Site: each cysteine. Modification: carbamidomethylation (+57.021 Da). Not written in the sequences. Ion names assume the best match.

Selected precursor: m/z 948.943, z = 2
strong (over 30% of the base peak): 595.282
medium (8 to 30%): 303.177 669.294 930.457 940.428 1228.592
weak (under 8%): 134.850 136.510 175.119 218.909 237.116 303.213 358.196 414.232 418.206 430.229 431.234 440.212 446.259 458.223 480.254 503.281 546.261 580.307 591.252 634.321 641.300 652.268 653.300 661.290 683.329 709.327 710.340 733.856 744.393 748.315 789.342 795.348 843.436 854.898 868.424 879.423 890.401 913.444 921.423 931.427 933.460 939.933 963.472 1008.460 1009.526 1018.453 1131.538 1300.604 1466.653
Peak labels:
175.12 y1
303.18 y2
431.23 y3
440.21 b8++
546.26 y4
641.30 a6
652.27 b6-NH3
661.29 y5
669.29 b6
683.33 y11++
789.34 y6
854.90 y14++
879.42 b8
890.40 y7
939.93 parent-H2O++
940.43 parent-NH3++
1018.45 y8
1131.54 y9
1228.59 y10
1466.65 b13
Peptide: TSTQNHPLQTQDDQQR, probability 99%
Modified residues: none
Theoretical neutral mass: 1895.8722 Da
Backbone bonds with an ion: 12 of 15
Observed mass: 1895.871 Da
Residues whose order the peaks leave open: T1-S2, T3-N5

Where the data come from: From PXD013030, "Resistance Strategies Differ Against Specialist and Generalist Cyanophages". Recorded for this sample: organism: Synechococcus; treatment: cyanophage infection. Protease: trypsin. The instrument was Q Exactive, and the fragmentation method was HCD.